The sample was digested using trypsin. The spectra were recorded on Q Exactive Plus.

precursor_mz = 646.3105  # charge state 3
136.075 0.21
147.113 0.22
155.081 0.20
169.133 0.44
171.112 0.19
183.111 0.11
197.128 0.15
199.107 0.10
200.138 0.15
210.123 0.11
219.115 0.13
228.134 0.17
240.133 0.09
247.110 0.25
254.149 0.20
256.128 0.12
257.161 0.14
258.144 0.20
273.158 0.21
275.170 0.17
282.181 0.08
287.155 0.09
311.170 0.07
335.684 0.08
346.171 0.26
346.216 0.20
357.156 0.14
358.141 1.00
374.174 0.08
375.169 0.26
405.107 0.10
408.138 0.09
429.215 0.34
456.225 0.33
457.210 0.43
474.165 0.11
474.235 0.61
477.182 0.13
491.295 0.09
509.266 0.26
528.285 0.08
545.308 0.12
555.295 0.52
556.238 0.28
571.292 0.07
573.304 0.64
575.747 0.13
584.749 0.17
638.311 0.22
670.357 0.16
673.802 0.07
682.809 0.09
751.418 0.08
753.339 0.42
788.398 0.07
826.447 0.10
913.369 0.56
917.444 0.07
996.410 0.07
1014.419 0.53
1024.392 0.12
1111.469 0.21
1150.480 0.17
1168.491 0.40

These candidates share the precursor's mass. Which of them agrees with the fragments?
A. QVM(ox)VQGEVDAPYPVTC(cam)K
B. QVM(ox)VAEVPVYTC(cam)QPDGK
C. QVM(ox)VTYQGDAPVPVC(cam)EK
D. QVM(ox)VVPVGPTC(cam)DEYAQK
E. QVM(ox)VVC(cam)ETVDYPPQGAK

Answer: D, QVM(ox)VVPVGPTC(cam)DEYAQK. b and y ions that find a matching peak: 4 for A, 4 for B, 4 for C, 18 for D and 7 for E.

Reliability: 0.99
Labelled peaks:
- 147.113: y1+
- 275.170: y2+
- 509.266: y4+
- 638.311: y5+
- 753.339: y6+
- 913.369: y7+
- 1014.419: y8+
- 1111.469: y9+
- 556.238: y9++
- 1168.491: y10+
- 584.749: y10++
- 682.809: y12++
- 228.134: b2+
- 375.169: b3+
- 474.235: b4+
- 573.304: b5+
- 670.357: b6+
- 826.447: b8+
- 257.161: y2-H2O+
- 258.144: y2-NH3+
- 996.410: y8-H2O+
- 1150.480: y10-H2O+
- 575.747: y10-H2O++
- 673.802: y12-H2O++
- 210.123: b2-H2O+
- 311.170: b3-CH4SO+
- 357.156: b3-H2O+
- 358.141: b3-NH3+
- 456.225: b4-H2O+
- 457.210: b4-NH3+
- 555.295: b5-H2O+
- 751.418: b7-H2O+
- 200.138: a2+
- 545.308: a5+
- 155.081: GP internal
- 169.133: VP-CO internal
- 171.112: PT-CO internal
- 197.128: VP internal
- 199.107: PT internal
- 219.115: VM(ox)-CO internal
- 247.110: VM(ox) internal
- 254.149: PVG internal
- 256.128: GPT internal
- 405.107: C(cam)DE internal
- 408.138: DEY internal
- 474.165: PTC(cam)D internal
- 136.075: Imm-Y